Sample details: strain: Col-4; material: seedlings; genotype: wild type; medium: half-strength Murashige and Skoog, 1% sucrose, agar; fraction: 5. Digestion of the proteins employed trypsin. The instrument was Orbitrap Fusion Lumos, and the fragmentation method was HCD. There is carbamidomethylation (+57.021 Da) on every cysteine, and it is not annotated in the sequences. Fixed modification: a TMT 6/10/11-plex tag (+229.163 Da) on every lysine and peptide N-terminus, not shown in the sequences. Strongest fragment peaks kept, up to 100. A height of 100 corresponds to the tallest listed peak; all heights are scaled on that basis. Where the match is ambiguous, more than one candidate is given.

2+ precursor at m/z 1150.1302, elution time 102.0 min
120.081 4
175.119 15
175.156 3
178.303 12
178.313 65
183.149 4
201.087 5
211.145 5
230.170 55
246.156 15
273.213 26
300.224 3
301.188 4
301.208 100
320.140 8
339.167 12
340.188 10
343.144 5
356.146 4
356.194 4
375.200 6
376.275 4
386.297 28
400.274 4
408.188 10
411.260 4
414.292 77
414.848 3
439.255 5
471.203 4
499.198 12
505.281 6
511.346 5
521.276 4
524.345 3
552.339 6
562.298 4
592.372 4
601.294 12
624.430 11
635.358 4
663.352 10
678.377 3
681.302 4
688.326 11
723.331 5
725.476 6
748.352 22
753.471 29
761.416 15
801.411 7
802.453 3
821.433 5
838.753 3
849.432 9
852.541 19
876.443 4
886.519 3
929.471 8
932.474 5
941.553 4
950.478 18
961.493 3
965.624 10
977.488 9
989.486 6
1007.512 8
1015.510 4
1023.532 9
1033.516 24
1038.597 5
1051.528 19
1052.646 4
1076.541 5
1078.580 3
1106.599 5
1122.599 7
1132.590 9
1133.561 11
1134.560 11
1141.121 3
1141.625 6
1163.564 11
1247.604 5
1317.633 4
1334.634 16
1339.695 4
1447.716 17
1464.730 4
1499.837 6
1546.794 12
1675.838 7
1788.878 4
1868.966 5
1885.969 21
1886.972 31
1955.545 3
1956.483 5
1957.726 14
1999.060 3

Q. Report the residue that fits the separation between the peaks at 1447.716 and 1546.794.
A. A difference of 99.078 is observed; it matches valine (V), residue mass 99.068.

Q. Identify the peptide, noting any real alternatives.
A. {"ALPLEVISNGFQISPEEAR": "secure, 99%"}

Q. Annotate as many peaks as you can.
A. y1 +R = 175.119; y2 +A = 246.156; y3 +E = 375.200; y5 +PE = 601.294; y6 +S = 688.326; y7 +I = 801.411; y8 +Q = 929.471; y9 +F = 1076.541; y10 +G = 1133.561; y11 +N = 1247.604; y12 +S = 1334.634; y13 +I = 1447.716; y14 +V = 1546.794; y15 +E = 1675.838; y17 +PL = 1885.969; y18 +L = 1999.060; b1 +A = 301.208; b2 +L = 414.292; b3 +P = 511.346; b4 +L = 624.430; b5 +E = 753.471; b6 +V = 852.541; b7 +I = 965.624; a1 = 273.213; a2 = 386.297; a5 = 725.476; precursor-H2O++ = 1141.121; precursor-NH3++ = 1141.625; internal LP-CO = 183.149; internal EA = 201.087; internal LP = 211.145; internal PLE = 340.188; internal PEE = 356.146; internal PLEV = 439.255; internal PLEVI = 552.339; Imm-F = 120.081; whole tag = 230.170; y10 isotope = 1134.560; y17 isotope = 1886.972

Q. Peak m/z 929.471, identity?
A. The signal at m/z 929.471 corresponds to y8, namely the last 8 residues (QISPEEAR), charge 1+.